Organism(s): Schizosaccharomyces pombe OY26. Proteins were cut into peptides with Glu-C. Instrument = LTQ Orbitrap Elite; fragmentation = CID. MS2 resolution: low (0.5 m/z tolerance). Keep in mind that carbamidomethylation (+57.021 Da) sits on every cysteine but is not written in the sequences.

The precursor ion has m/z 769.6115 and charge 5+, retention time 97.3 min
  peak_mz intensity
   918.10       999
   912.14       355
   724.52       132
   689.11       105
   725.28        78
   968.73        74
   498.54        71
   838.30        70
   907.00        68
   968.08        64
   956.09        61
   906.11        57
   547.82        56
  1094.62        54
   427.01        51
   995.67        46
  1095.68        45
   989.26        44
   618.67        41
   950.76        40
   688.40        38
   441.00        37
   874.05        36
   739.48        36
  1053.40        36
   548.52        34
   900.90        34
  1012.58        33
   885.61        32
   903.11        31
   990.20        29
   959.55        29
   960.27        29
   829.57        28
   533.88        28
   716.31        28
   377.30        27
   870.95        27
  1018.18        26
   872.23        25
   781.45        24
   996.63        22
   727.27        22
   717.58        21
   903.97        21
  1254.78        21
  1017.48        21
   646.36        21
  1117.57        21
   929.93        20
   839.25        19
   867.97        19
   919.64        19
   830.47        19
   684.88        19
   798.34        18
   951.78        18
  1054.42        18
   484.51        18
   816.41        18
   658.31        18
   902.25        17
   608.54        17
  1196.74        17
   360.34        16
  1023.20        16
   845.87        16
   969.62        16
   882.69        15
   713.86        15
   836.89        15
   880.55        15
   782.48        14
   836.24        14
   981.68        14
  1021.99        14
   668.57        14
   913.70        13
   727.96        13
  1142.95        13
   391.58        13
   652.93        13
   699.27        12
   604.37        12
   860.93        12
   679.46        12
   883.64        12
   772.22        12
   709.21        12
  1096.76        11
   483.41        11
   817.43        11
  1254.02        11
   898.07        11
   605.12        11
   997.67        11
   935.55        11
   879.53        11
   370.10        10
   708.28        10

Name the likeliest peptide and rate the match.
RKGYYIVDVPFDGTQAVLFNIPDGKTVNRYGVKN (very strong, 99%)

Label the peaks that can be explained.
724.52: y13²⁺ | 968.08: y17²⁺ | 1094.62: b9 | 995.67: b8 | 1095.68: b9 isotope | 781.45: b6 | 996.63: b8 isotope | 782.48: b6 isotope

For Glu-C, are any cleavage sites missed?
There are none.

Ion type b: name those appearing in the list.
b6, b8 and b9.